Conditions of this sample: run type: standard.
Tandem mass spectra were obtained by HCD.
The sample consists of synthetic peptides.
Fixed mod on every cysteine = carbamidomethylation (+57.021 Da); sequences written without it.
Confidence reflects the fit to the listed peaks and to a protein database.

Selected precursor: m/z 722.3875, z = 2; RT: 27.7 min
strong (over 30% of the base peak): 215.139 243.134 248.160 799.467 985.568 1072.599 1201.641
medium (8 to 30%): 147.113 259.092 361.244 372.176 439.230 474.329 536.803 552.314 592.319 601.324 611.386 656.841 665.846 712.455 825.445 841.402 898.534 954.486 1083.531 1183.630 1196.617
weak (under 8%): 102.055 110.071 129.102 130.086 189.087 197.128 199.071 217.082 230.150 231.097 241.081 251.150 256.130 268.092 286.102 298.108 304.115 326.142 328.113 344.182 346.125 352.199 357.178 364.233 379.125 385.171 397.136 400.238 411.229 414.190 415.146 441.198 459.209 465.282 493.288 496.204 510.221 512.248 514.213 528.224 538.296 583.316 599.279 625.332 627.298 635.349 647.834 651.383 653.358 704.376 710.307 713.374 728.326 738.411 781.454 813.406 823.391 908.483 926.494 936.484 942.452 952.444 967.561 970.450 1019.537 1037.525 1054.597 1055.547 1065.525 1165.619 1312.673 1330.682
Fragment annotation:
147.11 → y1
248.16 → y2
361.24 → y3
474.33 → y4
611.39 → y5
799.47 → y7
400.24 → y7^2+
898.53 → y8
985.57 → y9
493.29 → y9^2+
1072.60 → y10
536.80 → y10^2+
1201.64 → y11
601.32 → y11^2+
1330.68 → y12
665.85 → y12^2+
243.13 → b2
372.18 → b3
459.21 → b4
970.45 → b9
1083.53 → b10
1196.62 → b11
129.10 → y1-18
130.09 → y1-17
230.15 → y2-18
781.45 → y7-18
967.56 → y9-18
1054.60 → y10-18
1183.63 → y11-18
592.32 → y11-18^2+
1312.67 → y12-18
656.84 → y12-18^2+
441.20 → b4-18
528.22 → b5-18
627.30 → b6-18
952.44 → b9-18
1065.53 → b10-18
215.14 → a2
344.18 → a3
942.45 → a9
189.09 → int(ST)
199.07 → int(ES-18)
217.08 → int(ES)
231.10 → int(EE-28)
241.08 → int(EE-18)
251.15 → int(HL)
259.09 → int(EE)
286.10 → int(ESS-18)
304.12 → int(ESS)
328.11 → int(EES-18)
346.13 → int(EES)
352.20 → int(THL)
364.23 → int(HLI)
439.23 → int(STHL)
465.28 → int(THLI)
102.06 → imm E
110.07 → imm H
Peptide candidates:
1. LEESSVSTHLITK - firm, 99%
Mods: none; Chemical formula: C62H106N16O23; Explained intensity: 81%; Stretches of unproven order: S7-T8